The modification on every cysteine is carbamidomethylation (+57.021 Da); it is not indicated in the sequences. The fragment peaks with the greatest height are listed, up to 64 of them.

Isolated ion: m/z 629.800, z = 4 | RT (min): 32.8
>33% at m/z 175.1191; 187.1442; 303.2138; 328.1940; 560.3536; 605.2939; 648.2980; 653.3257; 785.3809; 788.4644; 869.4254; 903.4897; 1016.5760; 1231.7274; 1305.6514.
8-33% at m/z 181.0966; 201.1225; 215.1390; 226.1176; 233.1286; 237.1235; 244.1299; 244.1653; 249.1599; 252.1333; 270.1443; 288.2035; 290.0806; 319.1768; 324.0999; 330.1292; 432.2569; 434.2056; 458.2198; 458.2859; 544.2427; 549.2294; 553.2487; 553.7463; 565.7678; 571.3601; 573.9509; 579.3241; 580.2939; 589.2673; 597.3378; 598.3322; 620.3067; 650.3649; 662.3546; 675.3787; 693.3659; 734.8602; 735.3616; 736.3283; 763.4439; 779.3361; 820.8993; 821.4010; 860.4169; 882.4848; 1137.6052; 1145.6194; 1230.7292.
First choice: (carb)-FKDDVMPATYCEIDLDKEKR, 99%
Modifications: carbamylation on the N-terminus | Chemical formula: C108H170N28O37S2 | Calculated monoisotopic mass: 2515.1723 Da | Intensity explained: 57% | From protein: Transmembrane 9 superfamily member 3 (TM9SF3, Q9HD45) | Position in protein: 98-117 | Protein's organism: Homo sapiens | Precursor neutral mass: 2515.171 Da
Assignments: 175.1191 -> y1+ | 244.1299 -> internal KD | 252.1333 -> internal PAT-H2O | 270.1443 -> internal PAT | 290.0806 -> internal CE | 303.2138 -> y2+ | 319.1768 -> b2+ | 324.0999 -> internal YC | 330.1292 -> internal DDV | 432.2569 -> y3+ | 434.2056 -> b3+ | 549.2294 -> b4+ | 560.3536 -> y4+ | 620.3067 -> a5+ | 648.2980 -> b5+ | 653.3257 -> y10++ | 675.3787 -> y5+ | 734.8602 -> y11++ | 735.3616 -> y11++ iso1 | 779.3361 -> b6+ | 785.3809 -> y12++ | 788.4644 -> y6+ | 820.8993 -> y13++ | 821.4010 -> y13++ iso1 | 860.4169 -> y14-H2O++ | 869.4254 -> y14++ | 903.4897 -> y7+ | 1016.5760 -> y8+ | 1145.6194 -> y9+ | 1305.6514 -> y10+

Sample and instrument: Sample source (organism): Homo sapiens. The sample: material: lung tissue; clinical group: lung squamous cell carcinoma tumor; method: label-free LC-MS/MS, Q Exactive, basic reversed-phase fractionation; fraction: bRPLC fraction 12. Cleavage enzyme: trypsin. Fragmentation method: HCD.